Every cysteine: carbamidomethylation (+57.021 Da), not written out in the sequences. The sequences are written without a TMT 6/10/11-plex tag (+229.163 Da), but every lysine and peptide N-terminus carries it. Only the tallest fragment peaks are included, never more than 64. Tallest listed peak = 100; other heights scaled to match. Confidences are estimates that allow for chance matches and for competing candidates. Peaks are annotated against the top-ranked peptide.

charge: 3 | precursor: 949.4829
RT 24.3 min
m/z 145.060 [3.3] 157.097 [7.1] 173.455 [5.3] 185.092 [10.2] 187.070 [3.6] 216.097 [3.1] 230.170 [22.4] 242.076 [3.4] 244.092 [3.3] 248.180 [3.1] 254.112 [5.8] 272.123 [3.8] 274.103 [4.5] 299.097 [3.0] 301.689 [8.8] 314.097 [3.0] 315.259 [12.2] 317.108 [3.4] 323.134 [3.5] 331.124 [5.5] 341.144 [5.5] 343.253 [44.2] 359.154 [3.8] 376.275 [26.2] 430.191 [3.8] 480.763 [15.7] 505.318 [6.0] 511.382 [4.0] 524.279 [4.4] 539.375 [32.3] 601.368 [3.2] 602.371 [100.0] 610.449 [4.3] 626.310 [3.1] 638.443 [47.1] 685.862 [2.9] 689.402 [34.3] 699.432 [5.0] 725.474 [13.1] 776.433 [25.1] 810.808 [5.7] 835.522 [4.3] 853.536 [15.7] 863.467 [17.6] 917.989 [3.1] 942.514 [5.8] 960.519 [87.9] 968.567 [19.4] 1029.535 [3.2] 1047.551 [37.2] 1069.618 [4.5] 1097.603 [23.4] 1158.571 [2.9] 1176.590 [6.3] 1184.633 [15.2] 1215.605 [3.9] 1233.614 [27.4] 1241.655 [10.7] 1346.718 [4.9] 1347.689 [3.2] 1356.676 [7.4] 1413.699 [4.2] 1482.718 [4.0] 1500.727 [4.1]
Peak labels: int(SG) = 145.060, int(SP-CO) = 157.097, int(SP) = 185.092, int(GE) = 187.070, int(SQ) = 216.097, tag ion = 230.170, int(QD) = 244.092, int(SPS-H2O) = 254.112, int(SPS) = 272.123, int(ESG) = 274.103, y3^2+ = 301.689, a1 = 315.259, int(SGN(deam)G) = 317.108, int(SQD) = 331.124, b1 = 343.253, int(SPSS) = 359.154, y1 = 376.275, int(VSQD) = 430.191, y7^2+ = 480.763, y2 = 505.318, a3 = 511.382, y8^2+ = 524.279, b3 = 539.375, y3 = 602.371, a4 = 610.449, int(PVVSQD) = 626.310, b4 = 638.443, y4 = 689.402, b5 = 725.474, y5 = 776.433, b6-H2O = 835.522, b6 = 853.536, y6 = 863.467, y7-H2O = 942.514, y7 = 960.519, b7 = 968.567, y8-H2O = 1029.535, y8 = 1047.551, b8 = 1097.603, y9 = 1176.590, b9 = 1184.633, y10-H2O = 1215.605, y10 = 1233.614, b10 = 1241.655, b11 = 1356.676, b12 = 1413.699, b13-H2O = 1482.718, b13 = 1500.727
Match: IPVVSQDESGN(deam)GSLGESPSSSPEK (99%)
Modifications: deamidation on N11
Molecular formula: C114[13C]8H198N28[15N]2O47
Calculated mass: 2845.4235 Da
Precursor mass error: +1.2 ppm
Share of listed intensity explained: 92%
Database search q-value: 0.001
Neutral mass: 2845.427 Da

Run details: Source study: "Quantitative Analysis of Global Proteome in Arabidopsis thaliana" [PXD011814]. The origin of the sample is Arabidopsis thaliana. Sample conditions: material: seedling. Digestion was done with trypsin. Mass spectrometer Q Exactive, fragmentation HCD.